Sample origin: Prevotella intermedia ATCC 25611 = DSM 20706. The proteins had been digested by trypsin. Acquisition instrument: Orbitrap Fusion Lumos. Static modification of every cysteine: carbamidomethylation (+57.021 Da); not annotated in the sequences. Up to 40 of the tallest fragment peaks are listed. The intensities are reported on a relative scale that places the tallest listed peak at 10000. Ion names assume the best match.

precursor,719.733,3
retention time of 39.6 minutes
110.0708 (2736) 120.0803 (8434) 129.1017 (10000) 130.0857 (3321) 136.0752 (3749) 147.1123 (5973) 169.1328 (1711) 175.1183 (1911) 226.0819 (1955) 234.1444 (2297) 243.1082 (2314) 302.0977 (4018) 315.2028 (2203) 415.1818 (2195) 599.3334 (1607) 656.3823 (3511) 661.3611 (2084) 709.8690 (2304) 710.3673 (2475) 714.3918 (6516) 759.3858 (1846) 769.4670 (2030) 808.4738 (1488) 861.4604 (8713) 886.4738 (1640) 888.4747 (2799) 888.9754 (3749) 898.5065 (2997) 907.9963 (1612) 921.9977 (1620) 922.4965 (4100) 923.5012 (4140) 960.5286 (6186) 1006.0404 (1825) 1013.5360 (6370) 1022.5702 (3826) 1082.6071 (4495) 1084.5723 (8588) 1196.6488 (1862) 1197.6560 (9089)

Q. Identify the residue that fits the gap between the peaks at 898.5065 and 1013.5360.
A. Peak-to-peak difference 115.0295; matches aspartate (D), residue mass 115.0269.

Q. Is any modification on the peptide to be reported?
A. No reportable modification.

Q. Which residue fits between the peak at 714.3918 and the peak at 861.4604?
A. They sit 147.0686 apart, and that matches phenylalanine (F) (residue mass 147.0684).

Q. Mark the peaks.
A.
| m/z | ion |
|---|---|
| 120.0803 | Imm-F |
| 129.1017 | y1-H2O |
| 130.0857 | y1-NH3 |
| 147.1123 | y1 |
| 315.2028 | y3 |
| 599.3334 | y11(2+) |
| 656.3823 | y6 |
| 714.3918 | b7 |
| 769.4670 | y7 |
| 861.4604 | b8 |
| 886.4738 | b16(2+) |
| 888.4747 | y16(2+) |
| 888.9754 | y16(2+) M+1 |
| 898.5065 | y8 |
| 921.9977 | b17(2+) |
| 960.5286 | b9 |
| 1006.0404 | b19(2+) |
| 1013.5360 | y9 |
| 1084.5723 | y10 |
| 1197.6560 | y11 |

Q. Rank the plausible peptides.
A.
- KGPVFANFVLADEINRAPAK - 0.99